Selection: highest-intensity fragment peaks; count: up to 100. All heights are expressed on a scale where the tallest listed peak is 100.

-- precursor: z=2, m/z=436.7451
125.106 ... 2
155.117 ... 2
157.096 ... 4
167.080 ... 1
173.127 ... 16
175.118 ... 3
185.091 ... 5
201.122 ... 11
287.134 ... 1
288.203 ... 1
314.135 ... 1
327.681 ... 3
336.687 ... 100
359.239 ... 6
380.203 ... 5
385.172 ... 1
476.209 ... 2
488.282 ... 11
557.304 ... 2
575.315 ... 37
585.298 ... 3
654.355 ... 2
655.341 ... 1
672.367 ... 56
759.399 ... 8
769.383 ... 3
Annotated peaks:
mz,ion
336.687,y(6)++
672.367,y(6)+
575.315,y(5)+
173.127,a(2)+
488.282,y(4)+
201.122,b(2)+
759.399,y(7)+
359.239,y(3)+
380.203,y(7)++
185.091,internal-SP
157.096,internal-SP-CO
175.118,y(1)+
327.681,y(6)-H2O++
557.304,y(5)-H2O+
654.355,y(6)-H2O+
385.172,internal-PSEA
167.080,internal-SP-H2O
314.135,internal-PSE
288.203,y(2)+
655.341,y(6)-NH3+
Proposed sequence: LSPSEALR (0.99)
Modified residues: none | Formula: C37H65N11O13 | Mass error: -0.8 ppm | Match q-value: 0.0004 | Precursor neutral mass: 871.476 Da

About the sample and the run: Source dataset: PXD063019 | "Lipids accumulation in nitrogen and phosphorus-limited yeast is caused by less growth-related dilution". Organisms in this study: Yarrowia lipolytica and Rhodotorula toruloides. The sample: strain: IFO0880; material: cells; method: label-free data-dependent acquisition, Orbitrap Fusion Lumos. The enzyme used for digestion was trypsin. Fragmentation technique: HCD.